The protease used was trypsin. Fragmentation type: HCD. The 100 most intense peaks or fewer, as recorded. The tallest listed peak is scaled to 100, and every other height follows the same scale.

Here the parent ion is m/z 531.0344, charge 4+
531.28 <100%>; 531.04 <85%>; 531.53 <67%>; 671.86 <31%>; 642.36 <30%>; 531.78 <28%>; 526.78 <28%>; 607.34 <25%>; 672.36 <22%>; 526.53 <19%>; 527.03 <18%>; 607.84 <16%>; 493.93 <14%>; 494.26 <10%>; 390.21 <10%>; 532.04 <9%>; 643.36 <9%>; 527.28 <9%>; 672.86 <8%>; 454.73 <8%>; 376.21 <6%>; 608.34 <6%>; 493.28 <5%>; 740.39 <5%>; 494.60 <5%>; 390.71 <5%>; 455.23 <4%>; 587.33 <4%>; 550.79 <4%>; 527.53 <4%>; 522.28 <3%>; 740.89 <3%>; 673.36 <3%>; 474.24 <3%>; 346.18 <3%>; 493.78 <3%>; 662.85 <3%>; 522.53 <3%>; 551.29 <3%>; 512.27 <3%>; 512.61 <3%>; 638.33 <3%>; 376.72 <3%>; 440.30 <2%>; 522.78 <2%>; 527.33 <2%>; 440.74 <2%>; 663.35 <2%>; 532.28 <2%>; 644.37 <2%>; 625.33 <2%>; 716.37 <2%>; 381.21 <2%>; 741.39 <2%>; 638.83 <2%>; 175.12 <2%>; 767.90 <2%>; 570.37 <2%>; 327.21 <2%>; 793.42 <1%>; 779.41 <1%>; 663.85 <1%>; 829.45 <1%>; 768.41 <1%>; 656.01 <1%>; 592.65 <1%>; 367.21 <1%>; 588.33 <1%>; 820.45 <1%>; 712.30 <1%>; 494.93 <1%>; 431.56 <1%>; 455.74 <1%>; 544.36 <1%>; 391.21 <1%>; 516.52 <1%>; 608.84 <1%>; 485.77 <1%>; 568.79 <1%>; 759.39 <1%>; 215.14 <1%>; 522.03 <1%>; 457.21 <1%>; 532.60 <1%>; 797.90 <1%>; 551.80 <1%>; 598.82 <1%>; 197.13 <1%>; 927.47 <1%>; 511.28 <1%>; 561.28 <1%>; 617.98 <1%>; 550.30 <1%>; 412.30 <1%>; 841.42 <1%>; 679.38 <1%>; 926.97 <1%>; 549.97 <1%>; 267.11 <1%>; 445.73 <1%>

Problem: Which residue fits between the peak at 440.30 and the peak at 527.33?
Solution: The residue matching the gap of 87.03 is serine (S), residue mass 87.03.

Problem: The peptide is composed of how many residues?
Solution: A total of 18 residues.

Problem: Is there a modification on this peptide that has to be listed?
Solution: No reportable modification.

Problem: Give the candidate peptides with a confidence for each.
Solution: RLGLSDHEIDRLELQNGR [99%]

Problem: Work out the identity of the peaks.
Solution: {"175.12": "y1", "267.11": "internal HE", "327.21": "b3", "346.18": "y3", "381.21": "b7-H2O++", "390.21": "b7++", "390.71": "b7++ isotope", "391.21": "b7++ 2nd isotope", "412.30": "a4", "431.56": "b11+++", "440.30": "b4", "445.73": "b8-H2O++", "454.73": "b8++", "455.23": "b8++ isotope", "455.74": "b8++ 2nd isotope", "457.21": "y4-NH3", "474.24": "y4", "493.28": "y8++", "493.78": "y8++ isotope", "493.93": "y12+++", "494.26": "y12+++ isotope", "494.60": "y12+++ 2nd isotope", "494.93": "y12+++ 3rd isotope", "511.28": "b9++", "512.27": "b13+++", "512.61": "b13+++ isotope", "526.53": "precursor-H2O++++", "526.78": "precursor-NH3++++", "527.03": "precursor-NH3++++ isotope", "527.28": "precursor-NH3++++ 2nd isotope", "527.33": "b5", "527.53": "precursor-NH3++++ 3rd isotope", "531.04": "precursor++++", "531.28": "precursor++++ isotope", "531.53": "precursor++++ 2nd isotope", "531.78": "precursor++++ 3rd isotope", "549.97": "b14+++", "550.30": "b14+++ isotope", "550.79": "y9++", "551.29": "y9++ isotope", "551.80": "y9++ 2nd isotope", "561.28": "y14+++", "568.79": "b10++", "587.33": "y5", "588.33": "y5 isotope", "592.65": "b15+++", "598.82": "y10-NH3++", "607.34": "y10++", "607.84": "y10++ isotope", "608.34": "y10++ 2nd isotope", "608.84": "y10++ 3rd isotope", "617.98": "y16+++", "625.33": "b6-NH3", "638.33": "b11-NH3++", "638.83": "b11-NH3++ isotope", "642.36": "b6", "643.36": "b6 isotope", "644.37": "b6 2nd isotope", "662.85": "y11-H2O++", "663.35": "y11-H2O++ isotope", "663.85": "y11-H2O++ 2nd isotope", "671.86": "y11++", "672.36": "y11++ isotope", "672.86": "y11++ 2nd isotope", "673.36": "y11++ 3rd isotope", "716.37": "y6", "740.39": "y12++", "740.89": "y12++ isotope", "741.39": "y12++ 2nd isotope", "759.39": "b13-NH3++", "767.90": "b13++", "768.41": "b13++ isotope", "779.41": "b7", "797.90": "y13++", "829.45": "y7", "841.42": "y14++"}

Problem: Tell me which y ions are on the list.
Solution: y1, y3, y4, y5, y6, y7, y8, y9, y10, y11, y12, y13, y14 and y16.

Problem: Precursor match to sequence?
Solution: By calculation the m/z is 531.0344, which means an error of -0.1 ppm.